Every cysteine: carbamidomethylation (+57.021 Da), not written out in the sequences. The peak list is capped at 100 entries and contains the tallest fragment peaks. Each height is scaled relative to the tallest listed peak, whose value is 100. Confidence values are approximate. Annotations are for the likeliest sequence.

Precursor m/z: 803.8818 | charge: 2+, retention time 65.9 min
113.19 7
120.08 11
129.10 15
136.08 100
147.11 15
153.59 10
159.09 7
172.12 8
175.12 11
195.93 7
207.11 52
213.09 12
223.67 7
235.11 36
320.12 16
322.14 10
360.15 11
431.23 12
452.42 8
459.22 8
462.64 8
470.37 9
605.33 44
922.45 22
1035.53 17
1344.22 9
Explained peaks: 147.11 is y1; 605.33 is y5; 922.45 is y8; 1035.53 is y9; 235.11 is b2; 322.14 is b3; 129.10 is y1-H2O; 207.11 is a2; 213.09 is int. PD; 360.15 is int. PDF; 459.22 is int. PDFV; 120.08 is immonium F; 136.08 is immonium Y
Top hit: YASSYLDTTPDFVK
Probability correct: 0.90
Chemical formula: C74H107N15O25
Calculated monoisotopic mass: 1605.7563 Da
Backbone bonds with an ion: 6 of 13
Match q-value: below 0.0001
Taxon: Nitrospira moscoviensis
Neutral mass: 1605.749 Da

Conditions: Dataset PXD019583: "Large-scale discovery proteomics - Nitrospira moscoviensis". Species: Nitrospira moscoviensis. Sample details: run type: fraction series; strain: M-1; genome: NZ_CP011801.1; material: cells; medium: NOB mineral salts medium with nitrite; setting: membrane bioreactor, steady state; extract: soluble protein fraction, high pH reversed-phase fractionated; fraction: high pH fraction 8. Cleavage enzyme: trypsin. Measurements were performed with Q Exactive as the instrument.